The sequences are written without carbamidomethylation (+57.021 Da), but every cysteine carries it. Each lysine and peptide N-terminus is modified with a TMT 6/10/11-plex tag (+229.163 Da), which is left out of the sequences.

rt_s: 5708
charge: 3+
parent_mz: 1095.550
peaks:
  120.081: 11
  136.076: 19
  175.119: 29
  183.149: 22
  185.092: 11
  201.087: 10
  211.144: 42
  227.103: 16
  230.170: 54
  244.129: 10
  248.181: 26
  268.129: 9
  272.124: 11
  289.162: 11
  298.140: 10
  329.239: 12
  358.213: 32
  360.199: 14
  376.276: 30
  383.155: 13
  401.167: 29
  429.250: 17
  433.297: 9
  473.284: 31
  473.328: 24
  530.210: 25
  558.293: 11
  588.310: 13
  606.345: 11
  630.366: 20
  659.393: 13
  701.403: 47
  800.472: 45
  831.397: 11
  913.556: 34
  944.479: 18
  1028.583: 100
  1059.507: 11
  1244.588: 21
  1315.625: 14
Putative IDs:
* VTAEAVLDPSTDEVLAEAGQDINEDLANR 99%
Mods: only the fixed ones; Molecular formula: C135[13C]4H227N36[15N]O54; Monoisotopic mass: 3283.6259 Da; Explained intensity: 66%; Neutral mass: 3283.628 Da
Interpreted peaks:
ion	m/z
b8	1028.583
whole tag	230.170
b5	701.403
b6	800.472
b7	913.556
y4	473.284
y1	175.119
internal DPST	401.167
internal PSTDE	530.210
a3	473.328
y11	1244.588
b4	630.366
y8	944.479
y3	360.199
y12	1315.625
y5	588.310
b1	329.239
internal PS	185.092
y7	831.397
internal AEA	272.124
y2	289.162
y9	1059.507
internal AE	201.087

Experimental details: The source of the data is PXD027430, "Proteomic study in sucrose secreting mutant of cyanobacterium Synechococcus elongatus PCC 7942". The sample was obtained from Synechococcus elongatus PCC 7942 = FACHB-805. Sample details: strain: PCC 7942. The protease here was trypsin. MS used: Q Exactive HF.